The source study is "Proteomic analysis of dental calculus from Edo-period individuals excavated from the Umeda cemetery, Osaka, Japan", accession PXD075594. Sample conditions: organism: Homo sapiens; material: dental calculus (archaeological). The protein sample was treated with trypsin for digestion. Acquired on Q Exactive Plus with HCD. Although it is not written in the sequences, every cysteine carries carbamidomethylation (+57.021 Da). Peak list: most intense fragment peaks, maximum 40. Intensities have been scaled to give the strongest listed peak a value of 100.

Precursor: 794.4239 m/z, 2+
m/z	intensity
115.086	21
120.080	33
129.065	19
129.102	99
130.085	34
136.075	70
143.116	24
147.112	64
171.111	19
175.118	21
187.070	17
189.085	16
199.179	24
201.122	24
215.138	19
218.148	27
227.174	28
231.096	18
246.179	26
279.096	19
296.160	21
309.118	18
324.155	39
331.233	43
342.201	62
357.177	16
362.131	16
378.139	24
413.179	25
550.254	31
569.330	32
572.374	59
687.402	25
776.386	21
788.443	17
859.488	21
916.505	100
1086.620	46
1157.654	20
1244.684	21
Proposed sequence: GAGSASAGIGATN[+0.9840]GAIIAK
Est. probability: 99%
Modifications: deamidation on N13
Mass error: +4.3 ppm
Intensity explained: 59%
Bonds covered: 12 of 18
Order taken from the database: G1-A2, G3-A5, G8-I9, G14-I16
Peaks accounted for:
- y1, 147.112
- y2, 218.148
- y3, 331.233
- y6, 572.374
- y7, 687.402
- y8, 788.443
- y9, 859.488
- y10, 916.505
- y12, 1086.620
- y13, 1157.654
- y14, 1244.684
- b2, 129.065
- y1-H2O, 129.102
- y1-NH3, 130.085
- y2-NH3, 201.122
- b6-H2O, 413.179
- internal-GI-CO, 143.116
- internal-GI, 171.111
- internal-II-CO, 199.179
- internal-II, 227.174
- internal-N[+0.9840]GAI, 357.177